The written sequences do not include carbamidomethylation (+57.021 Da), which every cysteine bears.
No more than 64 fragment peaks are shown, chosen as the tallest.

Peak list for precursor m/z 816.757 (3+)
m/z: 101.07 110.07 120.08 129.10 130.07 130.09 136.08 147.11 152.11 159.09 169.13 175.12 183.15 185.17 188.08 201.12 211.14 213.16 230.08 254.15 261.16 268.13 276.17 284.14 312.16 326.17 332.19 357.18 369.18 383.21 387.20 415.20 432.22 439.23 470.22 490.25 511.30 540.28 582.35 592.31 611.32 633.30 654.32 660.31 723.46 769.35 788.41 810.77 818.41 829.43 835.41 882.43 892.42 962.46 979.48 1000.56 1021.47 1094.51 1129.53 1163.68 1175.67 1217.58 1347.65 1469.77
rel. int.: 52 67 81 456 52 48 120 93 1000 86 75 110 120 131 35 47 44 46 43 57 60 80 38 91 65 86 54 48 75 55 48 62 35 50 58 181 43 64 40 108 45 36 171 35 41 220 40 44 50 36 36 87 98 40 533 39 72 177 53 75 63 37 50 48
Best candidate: LVKPWVGGYTGK[Crotonyl]DPLDNTYTR, firm
Modifications: crotonylation on K12
Elemental formula: C113H170N28O33
Intensity explained: 41%
Bond coverage: 13 of 20
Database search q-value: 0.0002
Organism: Escherichia coli
Matched peaks: y1 175.12, y2 276.17, y3 439.23, y4 540.28, y5 654.32, y6 769.35, y7 882.43, y8 979.48, y8²⁺ 490.25, y9 1094.51, y11 1347.65, b2 213.16, b6 723.46, b9 1000.56, b13 1469.77, y8-NH3 962.46, b4-NH3²⁺ 211.14, a2 185.17, internal-DPL 326.17, internal-GK[Crotonyl]D 369.18, internal-PWV 383.21, internal-VKPW 511.30, internal-PWVGGY 660.31, imm Y 136.08, imm W 159.09

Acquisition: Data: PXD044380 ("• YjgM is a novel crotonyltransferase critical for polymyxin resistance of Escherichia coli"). In terms of species, the sample is from Escherichia coli. Recorded for this sample: material: whole-cell protein; genotype: wild type; extract: crotonyl-lysine peptide enrichment. The peptides come from proteins digested with trypsin. Spectra from Q Exactive, fragmentation method HCD.